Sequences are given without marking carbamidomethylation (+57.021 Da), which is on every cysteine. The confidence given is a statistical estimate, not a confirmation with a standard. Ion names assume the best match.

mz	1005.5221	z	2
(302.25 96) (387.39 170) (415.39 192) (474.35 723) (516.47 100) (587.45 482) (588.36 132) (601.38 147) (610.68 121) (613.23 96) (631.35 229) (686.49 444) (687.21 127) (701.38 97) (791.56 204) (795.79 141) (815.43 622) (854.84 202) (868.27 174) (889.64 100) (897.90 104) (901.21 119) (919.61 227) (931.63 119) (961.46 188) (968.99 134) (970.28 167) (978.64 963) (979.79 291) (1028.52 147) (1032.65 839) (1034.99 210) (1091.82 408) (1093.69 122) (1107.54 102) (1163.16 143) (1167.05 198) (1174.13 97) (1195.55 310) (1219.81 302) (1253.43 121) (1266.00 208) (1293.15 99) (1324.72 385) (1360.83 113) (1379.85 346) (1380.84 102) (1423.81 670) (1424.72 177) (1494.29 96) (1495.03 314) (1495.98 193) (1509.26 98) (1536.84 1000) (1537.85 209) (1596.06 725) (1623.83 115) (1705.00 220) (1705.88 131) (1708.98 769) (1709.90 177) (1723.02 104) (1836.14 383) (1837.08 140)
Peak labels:
- b12, 1536.84
- y8, 978.64
- b8, 1032.65
- y14, 1708.98
- y13, 1596.06
- y4, 474.35
- b11, 1423.81
- y7, 815.43
- y5, 587.45
- y6, 686.49
- y9, 1091.82
- b10, 1324.72
- b15, 1836.14
- y11, 1379.85
- y12, 1495.03
- b9, 1195.55
- y10, 1219.81
- y8 13C, 979.79
- b5, 631.35
- b7, 919.61
- b14-H2O, 1705.00
- b12 13C, 1537.85
- b6, 791.56
- y12 13C, 1495.98
- b3, 415.39
- b11 13C, 1424.72
- y14 13C, 1709.90
- y3 or a3, 387.39
- y5 13C, 588.36
- y10++, 610.68
- b13, 1623.83
- b14, 1723.02
- y11 13C, 1380.84
- b4, 516.47
- b5-H2O, 613.23
- b2, 302.25
Best candidate: [Delta:H(2)C(2)]-FQLTDCQIYEVLSVIR
Conf.: 90%
Modified residues: an acetaldehyde adduct on the N-terminus; Bonds covered: 14 of 15; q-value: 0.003; From protein: Dihydropyrimidinase-related protein 2 (DPYSL2, Q16555); Organism: Homo sapiens; Precursor neutral mass: 2009.030 Da

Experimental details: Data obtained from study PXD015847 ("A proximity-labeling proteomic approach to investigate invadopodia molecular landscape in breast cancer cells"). The sample was prepared from Homo sapiens. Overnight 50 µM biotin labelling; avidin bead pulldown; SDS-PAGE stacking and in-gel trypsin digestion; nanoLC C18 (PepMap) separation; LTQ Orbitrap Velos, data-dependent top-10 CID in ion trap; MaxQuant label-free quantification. Sample conditions: strain: MDA-MB-231; material: cells; extract: avidin pulldown of biotinylated proteins. Protein cleavage by trypsin. Data acquired on LTQ Orbitrap Velos. Fragment masses are of low resolution, good to about 0.5 m/z.